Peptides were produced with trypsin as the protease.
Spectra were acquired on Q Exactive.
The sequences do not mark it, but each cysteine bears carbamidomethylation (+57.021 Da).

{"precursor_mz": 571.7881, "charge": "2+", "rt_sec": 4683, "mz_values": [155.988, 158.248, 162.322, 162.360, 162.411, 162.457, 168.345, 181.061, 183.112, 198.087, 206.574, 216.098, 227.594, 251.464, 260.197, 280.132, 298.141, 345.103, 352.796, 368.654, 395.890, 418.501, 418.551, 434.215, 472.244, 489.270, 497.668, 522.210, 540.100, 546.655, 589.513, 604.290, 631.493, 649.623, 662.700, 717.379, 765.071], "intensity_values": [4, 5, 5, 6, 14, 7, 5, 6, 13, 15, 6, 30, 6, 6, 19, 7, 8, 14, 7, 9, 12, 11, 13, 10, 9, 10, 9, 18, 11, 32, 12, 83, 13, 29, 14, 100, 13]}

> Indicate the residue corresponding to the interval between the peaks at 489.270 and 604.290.
The observed gap, 115.020, agrees with the residue mass of aspartate (D), 115.027.

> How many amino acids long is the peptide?
Number of residues: 10.

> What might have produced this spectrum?
1. (pyro)-QVSQIDNDLK - 99%

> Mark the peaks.
260.197 -> y2, 489.270 -> y4, 604.290 -> y5, 717.379 -> y6, 298.141 -> b3, 472.244 -> y4-17, 280.132 -> b3-18, 183.112 -> a2, 198.087 -> int SQ-18, 216.098 -> int SQ, 345.103 -> int DND

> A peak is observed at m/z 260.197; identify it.
At m/z 260.197 the ion is y2, which denotes the last 2 residues (LK), charge 1+.

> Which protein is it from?
V-type proton ATPase subunit C (atp6v1c1a, A0A6P6R0A2, Carassius auratus), residues 128 to 137 (not unique: other genes encoding it, 1).

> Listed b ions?
b3.

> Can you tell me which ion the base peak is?
The ion at m/z 717.379 is y6, corresponding to the last 6 residues (IDNDLK), charge 1+.